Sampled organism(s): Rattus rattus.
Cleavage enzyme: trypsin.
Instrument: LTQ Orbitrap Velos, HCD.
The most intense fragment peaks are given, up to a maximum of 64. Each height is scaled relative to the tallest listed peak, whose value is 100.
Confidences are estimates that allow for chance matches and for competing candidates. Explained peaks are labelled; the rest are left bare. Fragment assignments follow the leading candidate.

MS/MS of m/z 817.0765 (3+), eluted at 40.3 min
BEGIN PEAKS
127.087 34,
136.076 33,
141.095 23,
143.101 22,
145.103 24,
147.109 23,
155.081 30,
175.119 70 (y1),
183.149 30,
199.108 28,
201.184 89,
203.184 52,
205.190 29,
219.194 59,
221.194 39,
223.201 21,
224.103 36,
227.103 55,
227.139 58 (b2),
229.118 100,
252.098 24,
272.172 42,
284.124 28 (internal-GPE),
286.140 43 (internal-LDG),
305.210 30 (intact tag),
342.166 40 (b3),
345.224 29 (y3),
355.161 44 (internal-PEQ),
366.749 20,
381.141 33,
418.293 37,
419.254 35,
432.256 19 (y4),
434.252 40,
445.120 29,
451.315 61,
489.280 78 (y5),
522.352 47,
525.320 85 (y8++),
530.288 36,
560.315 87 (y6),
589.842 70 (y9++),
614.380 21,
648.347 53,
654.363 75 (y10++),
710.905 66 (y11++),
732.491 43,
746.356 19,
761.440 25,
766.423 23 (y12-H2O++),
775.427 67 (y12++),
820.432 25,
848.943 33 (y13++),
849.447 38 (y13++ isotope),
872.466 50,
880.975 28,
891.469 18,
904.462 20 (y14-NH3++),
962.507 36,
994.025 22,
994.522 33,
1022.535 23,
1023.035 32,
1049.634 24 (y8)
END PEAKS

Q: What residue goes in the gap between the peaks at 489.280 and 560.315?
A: The distance between the peaks is 71.035, which fits the residue mass of alanine (A), 71.037.

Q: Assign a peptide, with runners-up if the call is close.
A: [Acetyl]-ALDGPEQM[Oxidation]ELEEGK[iTRAQ8plex]AGSGLR (confidence 0.99)

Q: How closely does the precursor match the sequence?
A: The expected m/z is 817.0776, making the error -1.3 ppm.

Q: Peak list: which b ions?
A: b2 and b3.